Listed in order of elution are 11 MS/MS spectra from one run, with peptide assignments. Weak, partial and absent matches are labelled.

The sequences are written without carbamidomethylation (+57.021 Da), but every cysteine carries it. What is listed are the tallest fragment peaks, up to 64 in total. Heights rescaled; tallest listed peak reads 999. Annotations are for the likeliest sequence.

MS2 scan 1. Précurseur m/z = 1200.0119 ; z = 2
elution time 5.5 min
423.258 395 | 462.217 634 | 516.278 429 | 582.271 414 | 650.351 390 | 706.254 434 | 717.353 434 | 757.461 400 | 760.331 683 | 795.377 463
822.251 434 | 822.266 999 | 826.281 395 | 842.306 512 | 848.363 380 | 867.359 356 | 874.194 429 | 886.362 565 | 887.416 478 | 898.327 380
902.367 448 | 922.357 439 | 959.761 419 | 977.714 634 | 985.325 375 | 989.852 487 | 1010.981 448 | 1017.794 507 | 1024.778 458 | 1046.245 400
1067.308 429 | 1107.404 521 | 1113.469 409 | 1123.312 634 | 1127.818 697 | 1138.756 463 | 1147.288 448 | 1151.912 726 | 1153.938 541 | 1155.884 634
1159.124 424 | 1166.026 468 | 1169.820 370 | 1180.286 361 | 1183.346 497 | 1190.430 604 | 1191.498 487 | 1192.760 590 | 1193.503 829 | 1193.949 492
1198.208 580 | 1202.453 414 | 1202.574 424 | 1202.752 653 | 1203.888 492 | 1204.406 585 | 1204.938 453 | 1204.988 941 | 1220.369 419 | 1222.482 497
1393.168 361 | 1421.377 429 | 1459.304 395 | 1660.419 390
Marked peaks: nothing assigned
Proposed peptide: unassigned

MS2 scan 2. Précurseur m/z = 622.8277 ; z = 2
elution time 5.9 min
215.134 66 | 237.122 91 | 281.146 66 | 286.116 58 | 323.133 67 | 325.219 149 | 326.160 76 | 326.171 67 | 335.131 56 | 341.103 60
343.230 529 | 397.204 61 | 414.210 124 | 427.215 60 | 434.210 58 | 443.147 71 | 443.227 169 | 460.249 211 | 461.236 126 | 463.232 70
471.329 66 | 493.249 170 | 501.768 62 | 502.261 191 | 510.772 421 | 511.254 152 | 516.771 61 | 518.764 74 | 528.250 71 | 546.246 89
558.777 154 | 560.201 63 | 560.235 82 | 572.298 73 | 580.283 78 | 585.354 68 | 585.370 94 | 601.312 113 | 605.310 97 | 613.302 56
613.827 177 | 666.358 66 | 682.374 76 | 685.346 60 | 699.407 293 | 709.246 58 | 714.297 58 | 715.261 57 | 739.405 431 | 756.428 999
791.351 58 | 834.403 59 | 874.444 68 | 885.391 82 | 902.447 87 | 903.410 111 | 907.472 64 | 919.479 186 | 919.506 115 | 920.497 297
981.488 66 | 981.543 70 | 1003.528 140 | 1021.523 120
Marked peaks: 343.23 y3 +PVK; 471.33 y4 +K; 585.37 y5 +N; 699.41 y6 +N; 756.43 y7 +G; 919.51 y8 +Y; 460.25 y8++; 510.77 y9++ +T; 326.17 b3 +E(-h2o)IT; 546.25 b5 +YG; 902.45 b8 +NNK; 325.22 y3-H2O; 682.37 y6-NH3; 739.41 y7-NH3; 1003.53 y9-NH3; 501.77 y9-H2O++; 502.26 y9-NH3++; 528.25 b5-H2O; 885.39 b8-NH3; 981.49 b9-H2O; 613.83 parent-H2O++; 335.13 int(YGN)
Proposed peptide: E(-h2o)ITYGNNKPVK (confidence 50%); or EIT(-h2o)YGNNKPVK (confidence 35%)
These differ only in where the modification sits.

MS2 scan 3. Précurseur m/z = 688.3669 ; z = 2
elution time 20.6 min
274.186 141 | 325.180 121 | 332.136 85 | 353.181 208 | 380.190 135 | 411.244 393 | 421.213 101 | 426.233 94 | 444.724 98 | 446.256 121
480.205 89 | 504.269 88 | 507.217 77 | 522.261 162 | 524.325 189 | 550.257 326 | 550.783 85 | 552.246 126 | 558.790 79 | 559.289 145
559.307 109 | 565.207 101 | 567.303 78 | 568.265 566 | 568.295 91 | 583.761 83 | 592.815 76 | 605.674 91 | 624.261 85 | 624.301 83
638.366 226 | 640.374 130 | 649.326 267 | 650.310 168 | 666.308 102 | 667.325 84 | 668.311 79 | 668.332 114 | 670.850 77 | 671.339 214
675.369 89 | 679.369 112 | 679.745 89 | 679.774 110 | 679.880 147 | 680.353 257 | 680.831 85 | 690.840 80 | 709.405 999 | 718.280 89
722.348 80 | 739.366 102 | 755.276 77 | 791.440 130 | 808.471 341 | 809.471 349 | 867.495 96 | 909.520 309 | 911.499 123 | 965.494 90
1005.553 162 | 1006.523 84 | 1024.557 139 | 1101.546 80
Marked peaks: 274.19 y2 +VR; 411.24 y3 +H; 524.33 y4 +L; 638.37 y5 +N; 709.41 y6 +A; 808.47 y7 +V; 909.52 y8 +T; 353.18 b3 +(pyro)-ELQ; 568.27 b5 +NT; 667.33 b6 +V; 965.49 b9 +ANL; 791.44 y7-NH3; 446.26 y8-H2O++; 1005.55 y9-H2O; 1006.52 y9-NH3; 567.30 y10-H2O++; 550.26 b5-H2O; 649.33 b6-H2O; 650.31 b6-NH3; 325.18 a3; 679.37 parent-H2O++; 809.47 y7 13C
Proposed peptide: (pyro)-ELQNTVANLHVR (confidence 65%); or another sequence or form (confidence 35%)

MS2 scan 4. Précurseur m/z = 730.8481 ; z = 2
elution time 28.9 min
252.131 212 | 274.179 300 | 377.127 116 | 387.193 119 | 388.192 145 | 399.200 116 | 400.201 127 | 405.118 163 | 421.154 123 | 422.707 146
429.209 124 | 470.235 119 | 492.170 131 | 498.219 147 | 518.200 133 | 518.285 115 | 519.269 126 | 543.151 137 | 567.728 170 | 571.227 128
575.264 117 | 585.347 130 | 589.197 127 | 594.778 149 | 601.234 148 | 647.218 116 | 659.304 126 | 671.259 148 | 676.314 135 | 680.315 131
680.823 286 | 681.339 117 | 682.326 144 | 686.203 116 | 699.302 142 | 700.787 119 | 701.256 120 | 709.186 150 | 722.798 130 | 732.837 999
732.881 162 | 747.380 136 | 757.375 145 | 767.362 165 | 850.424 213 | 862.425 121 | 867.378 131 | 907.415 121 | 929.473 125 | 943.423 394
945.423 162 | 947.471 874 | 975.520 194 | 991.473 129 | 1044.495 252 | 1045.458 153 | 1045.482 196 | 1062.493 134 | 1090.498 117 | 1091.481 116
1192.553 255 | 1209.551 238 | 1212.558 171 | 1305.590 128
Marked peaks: 274.18 y2 +VR; 575.26 y5 +EGD; 676.31 y6 +T; 388.19 y7++ +V; 862.43 y8 +S; 991.47 y9 +E; 1062.49 y10 +A; 1209.55 y11 +F; 252.13 b3 +T(-h2o)PA; 399.20 b4 +F; 470.24 b5 +A; 429.21 y4-NH3; 659.30 y6-NH3; 757.38 y7-H2O; 422.71 y8-H2O++; 1044.50 y10-H2O; 1045.48 y10-NH3; 1192.55 y11-NH3; 680.32 y13-H2O++; 680.82 y13-NH3++; 767.36 b8-H2O
Proposed peptide: T(-h2o)PAFAESVTEGDVR (confidence 35%); or another sequence or form (confidence 65%)

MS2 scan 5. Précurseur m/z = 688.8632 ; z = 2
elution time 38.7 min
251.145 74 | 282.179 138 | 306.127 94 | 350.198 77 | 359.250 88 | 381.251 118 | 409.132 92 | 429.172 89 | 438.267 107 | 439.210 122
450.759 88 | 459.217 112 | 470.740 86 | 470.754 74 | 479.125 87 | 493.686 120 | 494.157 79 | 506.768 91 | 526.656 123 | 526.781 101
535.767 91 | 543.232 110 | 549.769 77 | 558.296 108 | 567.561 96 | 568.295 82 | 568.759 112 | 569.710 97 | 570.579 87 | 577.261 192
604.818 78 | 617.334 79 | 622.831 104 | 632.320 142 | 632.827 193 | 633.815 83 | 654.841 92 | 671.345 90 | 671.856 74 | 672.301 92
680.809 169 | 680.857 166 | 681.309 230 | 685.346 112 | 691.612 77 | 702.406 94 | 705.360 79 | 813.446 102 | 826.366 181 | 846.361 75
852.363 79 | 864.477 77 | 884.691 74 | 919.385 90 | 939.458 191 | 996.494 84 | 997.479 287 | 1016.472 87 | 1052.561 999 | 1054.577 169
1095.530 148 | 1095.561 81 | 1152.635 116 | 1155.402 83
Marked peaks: 439.21 y3 +YEK; 826.37 y7; 939.46 y8 +I; 996.49 y9 +G; 1095.56 y10 +V; 632.32 y12++ +PA; 282.18 b3 +LPA; 381.25 b4 +V; 438.27 b5 +G
Proposed peptide: LPAVGIGCVAYEK (confidence 75%); or another sequence or form (confidence 25%)

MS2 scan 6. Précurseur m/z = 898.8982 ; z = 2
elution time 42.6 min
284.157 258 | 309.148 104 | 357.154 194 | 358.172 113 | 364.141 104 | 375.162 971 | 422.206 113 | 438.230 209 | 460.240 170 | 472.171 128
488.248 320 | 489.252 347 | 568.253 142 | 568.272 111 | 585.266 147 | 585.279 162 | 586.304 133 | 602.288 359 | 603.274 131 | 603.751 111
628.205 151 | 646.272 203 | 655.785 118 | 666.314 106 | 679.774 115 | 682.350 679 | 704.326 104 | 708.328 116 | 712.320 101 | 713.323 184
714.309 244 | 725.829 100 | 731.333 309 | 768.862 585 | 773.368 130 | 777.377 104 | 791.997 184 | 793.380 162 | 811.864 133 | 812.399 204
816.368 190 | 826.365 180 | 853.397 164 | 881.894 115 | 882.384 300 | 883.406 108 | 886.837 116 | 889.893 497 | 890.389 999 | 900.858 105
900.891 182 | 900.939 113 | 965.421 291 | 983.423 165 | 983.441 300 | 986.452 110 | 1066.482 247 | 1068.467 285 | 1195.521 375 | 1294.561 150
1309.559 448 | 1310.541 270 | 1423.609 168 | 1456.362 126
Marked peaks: 438.23 y3 +QYK; 682.35 y5 +PF; 793.38 y6 +E(-h2o); 965.42 y8 +GD; 1066.48 y9 +T; 1195.52 y10 +E; 1309.56 y11 +N; 375.16 b3 +TCL; 488.25 b4 +L; 602.29 b5 +N; 731.33 b6 +E; 568.27 y4-NH3; 646.27 y11-H2O++; 357.15 b3-H2O; 585.27 b5-NH3; 713.32 b6-H2O; 714.31 b6-NH3; 889.89 parent-H2O++; 890.39 parent-NH3++
Proposed peptide: TCLLNETGDE(-h2o)PFQYK (confidence 40%); or TCLLNET(-h2o)GDEPFQYK (confidence 35%); or TCLLNETGD(-h2o)EPFQYK (confidence 15%)
These differ only in where the modification sits.

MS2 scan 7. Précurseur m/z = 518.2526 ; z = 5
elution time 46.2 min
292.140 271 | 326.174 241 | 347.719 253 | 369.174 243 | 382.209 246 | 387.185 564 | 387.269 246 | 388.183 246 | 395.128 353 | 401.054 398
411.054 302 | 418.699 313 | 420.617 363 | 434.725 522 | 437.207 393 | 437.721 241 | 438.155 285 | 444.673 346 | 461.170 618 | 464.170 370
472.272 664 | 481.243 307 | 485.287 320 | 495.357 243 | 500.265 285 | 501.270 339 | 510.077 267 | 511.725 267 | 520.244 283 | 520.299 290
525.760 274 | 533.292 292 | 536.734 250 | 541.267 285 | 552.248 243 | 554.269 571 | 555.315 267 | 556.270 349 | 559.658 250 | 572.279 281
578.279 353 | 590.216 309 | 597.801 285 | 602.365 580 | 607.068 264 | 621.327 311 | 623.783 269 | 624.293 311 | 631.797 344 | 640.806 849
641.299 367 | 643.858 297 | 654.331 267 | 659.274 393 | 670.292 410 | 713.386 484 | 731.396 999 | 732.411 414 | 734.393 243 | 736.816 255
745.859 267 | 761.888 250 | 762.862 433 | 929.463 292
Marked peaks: 387.27 y3 +VLR; 602.37 y5 +NT; 731.40 y6 +E; 434.73 y7++ +H; 640.81 y11++; 761.89 y13++ +EL; 387.19 b3 +KEE; 500.27 b4 +L; 654.33 b11++; 713.39 y6-H2O; 631.80 y11-H2O++; 369.17 b3-H2O; 745.86 b13-NH3++; 472.27 a4
Proposed peptide: KEELEEVAHELAET(-h2o)EHENTVLR (confidence 15%); or KEELEEVAHELAE(-h2o)TEHENTVLR (confidence 10%); or KEELEEVAHELAETE(-h2o)HENTVLR (confidence 10%); or another sequence or form (confidence 65%)
These differ only in where the modification sits.

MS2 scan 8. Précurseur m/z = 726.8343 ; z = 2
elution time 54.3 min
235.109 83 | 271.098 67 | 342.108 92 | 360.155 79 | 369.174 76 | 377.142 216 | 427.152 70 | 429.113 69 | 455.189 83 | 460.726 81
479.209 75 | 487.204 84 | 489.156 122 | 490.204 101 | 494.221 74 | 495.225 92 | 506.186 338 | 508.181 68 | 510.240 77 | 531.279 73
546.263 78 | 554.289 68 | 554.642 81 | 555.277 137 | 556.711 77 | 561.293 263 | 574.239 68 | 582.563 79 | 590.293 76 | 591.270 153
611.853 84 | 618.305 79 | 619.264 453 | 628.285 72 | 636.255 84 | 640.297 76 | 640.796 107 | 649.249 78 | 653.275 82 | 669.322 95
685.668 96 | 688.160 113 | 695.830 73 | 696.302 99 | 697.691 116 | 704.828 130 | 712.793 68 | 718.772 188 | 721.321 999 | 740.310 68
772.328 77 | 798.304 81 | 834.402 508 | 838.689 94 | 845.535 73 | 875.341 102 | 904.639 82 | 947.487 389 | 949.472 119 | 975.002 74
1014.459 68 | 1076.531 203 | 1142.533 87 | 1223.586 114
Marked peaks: 561.29 y5; 721.32 y6 +C; 834.40 y7 +L; 947.49 y8 +L; 1076.53 y9 +E; 1223.59 y10 +F; 377.14 b3 +NDF; 506.19 b4 +E; 619.26 b5 +L; 489.16 b4-NH3; 875.34 b7-NH3; 591.27 a5
Proposed peptide: NDFELLCLDGTR (confidence 99%)

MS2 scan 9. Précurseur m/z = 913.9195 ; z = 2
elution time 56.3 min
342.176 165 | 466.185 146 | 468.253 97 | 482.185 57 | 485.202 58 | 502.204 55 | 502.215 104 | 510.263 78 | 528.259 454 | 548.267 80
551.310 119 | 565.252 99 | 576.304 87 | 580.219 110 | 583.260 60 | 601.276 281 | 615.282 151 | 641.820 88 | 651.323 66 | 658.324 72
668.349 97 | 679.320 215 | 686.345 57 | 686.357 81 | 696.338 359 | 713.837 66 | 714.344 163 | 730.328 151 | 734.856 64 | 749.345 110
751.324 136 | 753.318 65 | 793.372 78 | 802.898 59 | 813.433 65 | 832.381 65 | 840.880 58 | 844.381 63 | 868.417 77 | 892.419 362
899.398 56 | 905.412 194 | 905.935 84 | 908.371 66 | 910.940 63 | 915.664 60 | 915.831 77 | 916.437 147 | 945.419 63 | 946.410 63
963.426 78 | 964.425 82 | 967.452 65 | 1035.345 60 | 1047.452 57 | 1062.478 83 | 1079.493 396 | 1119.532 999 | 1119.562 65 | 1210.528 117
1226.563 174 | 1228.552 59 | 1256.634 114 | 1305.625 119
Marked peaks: 466.19 y3 +MCR; 580.22 y4 +N; 751.32 y5 +K(carb); 1079.49 y8 +NTL; 1226.56 y9 +F; 713.84 y11++ +TV; 502.22 b5; 601.28 b6 +V; 963.43 b9 +FNT; 1062.48 y8-NH3; 840.88 y14-NH3++; 583.26 b6-H2O; 730.33 b7-H2O; 844.38 b8-H2O; 945.42 b9-H2O; 946.41 b9-NH3; 905.41 parent-NH3++; 964.43 b9 13C
Proposed peptide: EEAATVFNTLK(carb)NMCR (confidence 90%)

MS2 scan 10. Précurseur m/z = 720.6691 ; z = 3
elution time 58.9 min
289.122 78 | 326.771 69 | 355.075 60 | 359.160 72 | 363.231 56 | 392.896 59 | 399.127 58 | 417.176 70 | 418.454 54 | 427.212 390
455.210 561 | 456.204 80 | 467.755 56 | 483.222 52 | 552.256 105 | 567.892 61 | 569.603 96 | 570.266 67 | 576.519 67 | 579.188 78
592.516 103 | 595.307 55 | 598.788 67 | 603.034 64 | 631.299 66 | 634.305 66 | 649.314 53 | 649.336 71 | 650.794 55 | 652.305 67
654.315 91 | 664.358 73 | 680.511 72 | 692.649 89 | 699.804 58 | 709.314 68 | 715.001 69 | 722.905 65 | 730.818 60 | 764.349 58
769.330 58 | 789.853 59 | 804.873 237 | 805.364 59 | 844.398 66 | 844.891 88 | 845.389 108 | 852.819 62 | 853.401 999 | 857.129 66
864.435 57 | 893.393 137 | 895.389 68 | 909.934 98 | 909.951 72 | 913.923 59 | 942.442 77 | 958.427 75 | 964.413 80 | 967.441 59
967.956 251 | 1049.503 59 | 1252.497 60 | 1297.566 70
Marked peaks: 634.31 y10++; 649.31 b6; 764.35 b7 +D; 631.30 b6-H2O
Proposed peptide: SFETLADQTEWQSSNLFR as its M+1 isotope (confidence 45%); or another sequence or form (confidence 55%)

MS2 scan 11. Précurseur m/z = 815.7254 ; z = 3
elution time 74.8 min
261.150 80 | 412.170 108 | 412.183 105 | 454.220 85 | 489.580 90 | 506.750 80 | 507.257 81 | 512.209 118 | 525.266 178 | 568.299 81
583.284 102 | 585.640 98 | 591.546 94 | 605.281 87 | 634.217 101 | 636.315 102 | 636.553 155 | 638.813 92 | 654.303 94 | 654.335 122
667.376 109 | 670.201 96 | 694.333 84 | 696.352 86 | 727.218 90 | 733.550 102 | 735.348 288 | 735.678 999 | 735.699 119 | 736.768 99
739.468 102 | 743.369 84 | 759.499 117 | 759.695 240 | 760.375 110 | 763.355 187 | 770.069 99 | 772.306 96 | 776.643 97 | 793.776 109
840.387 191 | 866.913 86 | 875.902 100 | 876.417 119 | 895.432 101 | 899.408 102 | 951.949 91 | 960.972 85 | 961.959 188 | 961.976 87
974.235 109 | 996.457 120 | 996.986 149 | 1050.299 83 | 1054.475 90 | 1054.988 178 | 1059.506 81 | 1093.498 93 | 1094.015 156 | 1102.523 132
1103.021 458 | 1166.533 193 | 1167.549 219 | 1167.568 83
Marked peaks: 261.15 y2 +NK; 899.41 y8; 506.75 y9++ +I; 694.33 y12++ +LFD; 840.39 y14++ +EY; 875.90 y15++ +A; 960.97 y17++ +GL; 996.46 y18++ +A; 1102.52 y20++ +PD; 735.35 y20+++; 1166.53 y22++ +GA; 454.22 b5; 525.27 b6 +A; 895.43 b10; 866.91 y15-H2O++; 951.95 y17-H2O++; 1093.50 y20-H2O++; 1094.02 y20-NH3++; 507.26 b6-H2O; 961.98 b19-H2O++
Proposed peptide: LGAPDAGLAEYLFDIHSLGN(deam)ENK (confidence 60%); or LGAPDAGLAEYLFDIHSLGNEN(deam)K (confidence 25%); or another sequence or form (confidence 15%)
These differ only in where the modification sits.

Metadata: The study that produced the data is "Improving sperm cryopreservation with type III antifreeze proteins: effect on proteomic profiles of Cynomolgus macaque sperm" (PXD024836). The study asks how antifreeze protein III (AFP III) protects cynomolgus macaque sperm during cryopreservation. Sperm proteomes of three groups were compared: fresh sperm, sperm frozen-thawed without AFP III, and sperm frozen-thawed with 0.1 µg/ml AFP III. enzyme=trypsin. Mass spectrometer used: timsTOF Pro.